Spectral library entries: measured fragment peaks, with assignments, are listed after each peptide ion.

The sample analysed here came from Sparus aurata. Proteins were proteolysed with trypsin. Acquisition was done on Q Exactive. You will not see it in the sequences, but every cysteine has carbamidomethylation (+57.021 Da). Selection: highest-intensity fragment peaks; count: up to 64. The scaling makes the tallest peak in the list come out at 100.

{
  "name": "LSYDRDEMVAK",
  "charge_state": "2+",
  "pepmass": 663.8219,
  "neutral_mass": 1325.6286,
  "masses": [101.107,102.055,104.053,129.102,130.049,130.086,136.075,147.112,148.060,173.128,175.118,185.055,199.070,200.138,201.122,203.065,217.081,218.149,227.065,228.049,245.076,256.164,263.086,270.107,288.118,294.180,310.175,317.217,353.144,353.217,371.227,405.701,424.716,440.195,448.257,452.248,467.715,482.186,486.254,577.299,597.213,607.276,654.813,655.313,661.359,695.188,698.332,750.337,767.353,838.390,879.380,881.447,967.431,968.481,982.425,1010.419,1039.514,1065.407,1081.493,1109.488,1126.513,1152.530,1180.529,1198.537],
  "heights": [7,32,21,97,18,60,21,100,53,12,10,14,23,19,17,8,11,97,12,9,30,9,64,25,9,11,11,14,7,12,14,30,7,7,9,12,19,10,42,7,21,12,8,9,12,8,9,14,10,27,51,14,24,19,10,74,9,9,42,57,7,21,39,8],
  "assignment": ["immonium K","immonium E","immonium M","y1-H2O","","y1-NH3","immonium Y","y1","","a2","","","","y2-H2O","b2","","internal DE-CO","y2","internal DE-H2O","","internal DE","","","","","","","y3","","","","","y7++","b7++","y4","","","","","y5","","y10++","parent-H2O++","parent-H2O++ iso1","","","","b6","","","b7","","","","a8","b8","","","a9","b9","y9","a10","b10",""]
}
Chance of being right: 0.99

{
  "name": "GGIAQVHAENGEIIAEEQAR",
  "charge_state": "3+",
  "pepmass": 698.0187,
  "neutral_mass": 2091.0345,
  "masses": [147.112,157.060,172.071,173.127,175.118,185.054,193.096,197.127,199.106,199.179,202.081,227.174,228.133,230.112,242.148,258.107,259.102,275.169,294.179,299.170,304.127,322.138,355.232,359.133,374.212,377.143,394.170,395.226,404.212,482.257,503.255,532.268,574.779,575.280,632.295,633.316,645.319,688.323,703.332,716.356,746.399,816.416,844.388,845.398,863.428,909.466,910.467,929.500,936.405,956.430,971.495,972.497,974.439,1034.498,1038.505,1137.505,1146.503,1149.544,1150.537,1163.536,1166.562,1167.562,1194.530,1276.622],
  "heights": [22,11,6,13,16,8,8,8,6,36,21,17,15,7,12,12,21,11,10,6,13,6,9,6,9,33,7,8,7,16,18,7,20,26,40,37,18,7,100,18,21,64,9,37,6,19,20,18,7,9,10,13,40,7,25,12,6,9,10,49,13,16,32,16],
  "assignment": ["","","","","y1","","","","","","","","b3","","internal GIA","","","","","b4","","","","","y3","","","","","","y4","","","","y5","","","","y6","","","y7","","","b9","","","y8","","","","","","b11","","","b12-NH3","","","b12","","","","b13"]
}
Chance of being right: 0.99

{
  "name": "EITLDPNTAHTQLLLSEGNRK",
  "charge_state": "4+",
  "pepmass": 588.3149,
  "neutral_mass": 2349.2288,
  "masses": [169.133,171.112,175.118,185.091,187.143,197.127,199.107,199.179,201.122,212.102,215.138,225.122,227.174,229.117,231.112,243.133,249.122,283.142,284.195,308.158,326.169,330.164,345.678,375.678,393.247,402.220,432.220,474.276,556.306,562.255,593.652,603.319,613.328,614.330,631.994,679.313,680.305,690.348,698.384,719.343,750.347,777.393,784.428,803.432,827.380,831.409,841.448,863.432,865.370,873.453,881.469,889.974,890.476,916.515,947.488,950.487,976.517,978.456,989.438,990.444,1002.491,1029.590,1091.542,1258.704],
  "heights": [7,10,16,8,82,37,7,18,12,10,100,13,9,8,7,14,7,7,13,7,27,19,9,12,10,8,12,21,7,10,28,18,11,14,8,10,8,69,12,8,7,18,12,48,9,8,12,12,8,7,11,40,48,18,16,10,10,12,7,16,7,8,7,9],
  "assignment": ["","","","","","","","internal LL-CO","internal LS","internal PN","a2","b2-H2O","internal LL","internal LD","","b2","","","","","b3-H2O","internal TLD","y6++","","","y7++","","y4","","","y16+++","y5","","","y17+++","","","y6","y12++","","","","y14++","y7","","","y15++","","","","y16-NH3++","y16++","y16++ iso1","y8","y17++","","","","","","","y9","","y11"]
}
Chance of being right: 0.99